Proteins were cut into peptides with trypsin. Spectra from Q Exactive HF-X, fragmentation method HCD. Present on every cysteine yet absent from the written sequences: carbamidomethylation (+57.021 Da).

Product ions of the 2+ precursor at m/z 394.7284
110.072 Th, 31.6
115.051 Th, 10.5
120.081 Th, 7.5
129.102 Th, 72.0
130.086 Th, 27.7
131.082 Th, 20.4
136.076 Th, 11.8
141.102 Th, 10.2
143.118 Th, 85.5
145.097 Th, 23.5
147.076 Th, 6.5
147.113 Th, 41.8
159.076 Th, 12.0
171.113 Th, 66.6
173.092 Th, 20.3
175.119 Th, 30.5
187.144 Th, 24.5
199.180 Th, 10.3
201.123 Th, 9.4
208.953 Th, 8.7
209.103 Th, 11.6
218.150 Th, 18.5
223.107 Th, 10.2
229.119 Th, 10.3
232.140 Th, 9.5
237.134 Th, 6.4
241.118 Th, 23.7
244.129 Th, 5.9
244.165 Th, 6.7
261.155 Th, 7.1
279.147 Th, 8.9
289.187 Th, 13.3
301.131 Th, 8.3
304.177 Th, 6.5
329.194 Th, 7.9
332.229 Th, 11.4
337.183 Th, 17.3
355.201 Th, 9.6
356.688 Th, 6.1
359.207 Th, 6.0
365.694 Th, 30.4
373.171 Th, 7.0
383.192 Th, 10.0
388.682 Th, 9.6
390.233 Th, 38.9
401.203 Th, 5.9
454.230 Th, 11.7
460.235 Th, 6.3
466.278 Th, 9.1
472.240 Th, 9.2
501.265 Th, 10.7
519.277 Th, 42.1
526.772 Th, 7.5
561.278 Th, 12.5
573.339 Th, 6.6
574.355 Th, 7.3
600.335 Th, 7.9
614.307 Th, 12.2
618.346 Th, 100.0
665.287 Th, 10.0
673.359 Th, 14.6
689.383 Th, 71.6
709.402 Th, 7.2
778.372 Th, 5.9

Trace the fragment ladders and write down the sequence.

The precursor is at m/z 394.7284, its charge is 2+, and its neutral mass is 787.442 Da.

y series, reading in from the C-terminus, initial value water plus a proton (19.018):
y1 147.113: +128.095 = K
y2 218.150: +71.037 = A
y3 289.187: +71.037 = A
y4 390.233: +101.046 = T
y5 519.277: +129.044 = E
y6 618.346: +99.069 = V
y7 689.383: +71.037 = A
Spacing between the final y ion and MH+: 99.07 = V

The match is VAVETAAK (calculated mass 787.444 Da).

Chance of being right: 0.99
Annotated peaks: 147.113 = y1, 218.150 = y2, 289.187 = y3, 390.233 = y4, 519.277 = y5, 618.346 = y6, 689.383 = y7, 171.113 = b2, 129.102 = y1-H2O, 130.086 = y1-NH3, 201.123 = y2-NH3, 501.265 = y5-H2O, 600.335 = y6-H2O, 143.118 = a2, 145.097 = TA-CO internal, 173.092 = TA internal, 229.119 = VE internal, 244.129 = TAA internal, 373.171 = ETAA internal, 401.203 = AVET internal